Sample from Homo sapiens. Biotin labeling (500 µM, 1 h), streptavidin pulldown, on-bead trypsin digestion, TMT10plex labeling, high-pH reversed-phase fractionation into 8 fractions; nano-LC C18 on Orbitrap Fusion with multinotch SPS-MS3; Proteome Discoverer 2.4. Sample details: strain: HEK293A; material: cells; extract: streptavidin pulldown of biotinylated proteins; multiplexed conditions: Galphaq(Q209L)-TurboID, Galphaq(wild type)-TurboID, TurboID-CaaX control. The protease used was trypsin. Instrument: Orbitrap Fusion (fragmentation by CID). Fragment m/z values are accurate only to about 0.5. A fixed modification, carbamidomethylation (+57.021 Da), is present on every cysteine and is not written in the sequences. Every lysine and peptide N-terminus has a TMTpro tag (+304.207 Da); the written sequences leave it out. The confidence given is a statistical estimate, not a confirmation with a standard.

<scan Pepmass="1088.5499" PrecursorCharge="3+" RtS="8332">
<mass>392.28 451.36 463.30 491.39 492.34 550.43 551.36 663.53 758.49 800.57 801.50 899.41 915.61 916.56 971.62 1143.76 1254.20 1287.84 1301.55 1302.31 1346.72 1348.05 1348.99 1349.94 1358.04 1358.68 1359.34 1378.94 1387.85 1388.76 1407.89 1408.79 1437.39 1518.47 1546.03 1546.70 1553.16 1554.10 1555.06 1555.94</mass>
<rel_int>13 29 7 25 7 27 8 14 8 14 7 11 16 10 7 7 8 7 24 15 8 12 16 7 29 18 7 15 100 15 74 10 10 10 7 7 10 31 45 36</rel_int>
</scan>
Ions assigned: 451.36 is y1 | 550.43 is y2 | 663.53 is y3 | 800.57 is y4 | 915.61 is y5 | 1143.76 is y7 | 392.28 is b1 | 491.39 is b2 | 758.49 is b5 | 971.62 is b7 | 1346.72 is b10 | 1358.04 is b21++ | 463.30 is a2 | 1348.99 is b21-H2O++ or b21-NH3++ | 492.34 is b2 isotope | 551.36 is y2 isotope | 801.50 is y4 isotope | 916.56 is y5 isotope
Likeliest peptide: SVPGLNVDMEEEEEEEDIDHLVK [99%]
Mods: only the fixed ones; Formula: C127[13C]14H225N29[15N]4O52S; Theoretical neutral mass: 3262.6048 Da; Precursor error: +7.1 ppm; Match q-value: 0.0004; From protein: Synaptotagmin-like protein 4 (SYTL4, Q96C24)